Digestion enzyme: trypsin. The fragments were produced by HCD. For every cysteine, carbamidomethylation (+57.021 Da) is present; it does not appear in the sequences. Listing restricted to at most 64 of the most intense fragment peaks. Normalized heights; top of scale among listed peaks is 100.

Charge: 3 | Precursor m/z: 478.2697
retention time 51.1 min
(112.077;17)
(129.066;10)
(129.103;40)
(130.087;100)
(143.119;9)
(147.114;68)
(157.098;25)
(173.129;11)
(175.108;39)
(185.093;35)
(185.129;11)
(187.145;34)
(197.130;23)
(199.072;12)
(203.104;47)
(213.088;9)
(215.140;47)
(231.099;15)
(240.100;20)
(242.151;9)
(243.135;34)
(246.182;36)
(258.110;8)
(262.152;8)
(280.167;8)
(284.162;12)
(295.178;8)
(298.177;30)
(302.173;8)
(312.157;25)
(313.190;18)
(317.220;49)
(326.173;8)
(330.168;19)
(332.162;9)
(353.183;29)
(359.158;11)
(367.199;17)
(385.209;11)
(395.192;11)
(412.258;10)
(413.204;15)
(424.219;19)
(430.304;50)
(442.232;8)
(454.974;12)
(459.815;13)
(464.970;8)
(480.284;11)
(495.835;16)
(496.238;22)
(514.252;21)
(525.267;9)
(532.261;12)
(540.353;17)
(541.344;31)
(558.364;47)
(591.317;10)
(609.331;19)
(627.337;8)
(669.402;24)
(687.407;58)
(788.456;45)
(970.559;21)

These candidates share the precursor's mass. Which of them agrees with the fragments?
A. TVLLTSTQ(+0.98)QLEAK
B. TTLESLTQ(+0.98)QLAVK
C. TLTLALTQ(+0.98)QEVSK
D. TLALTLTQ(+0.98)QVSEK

The answer is B. Number of matched b and y ions: 1 for A, 9 for B, 2 for C and 2 for D.

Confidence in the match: confident
Ions assigned: 129.103 is y1-H2O; 130.087 is y1-NH3; 147.114 is y1; 175.108 is a2; 185.093 is b2-H2O; 185.129 is LA internal; 187.145 is TL-CO internal; 197.130 is TL-H2O internal; 203.104 is b2; 213.088 is TQ(+0.98)-H2O internal; 215.140 is TL internal; 231.099 is TQ(+0.98) internal; 242.151 is QL internal; 243.135 is LE internal; 246.182 is y2; 258.110 is Q(+0.98)Q internal; 284.162 is SLT-H2O internal; 298.177 is b3-H2O; 302.173 is SLT internal; 312.157 is LES-H2O internal; 313.190 is QLA internal; 317.220 is y3; 330.168 is LES internal; 359.158 is TQ(+0.98)Q internal; 412.258 is QLAV internal; 430.304 is y4; 442.232 is Q(+0.98)QLA internal; 514.252 is b5-H2O; 532.261 is b5; 558.364 is y5; 627.337 is b6-H2O; 687.407 is y6; 788.456 is y7; 970.559 is y9-H2O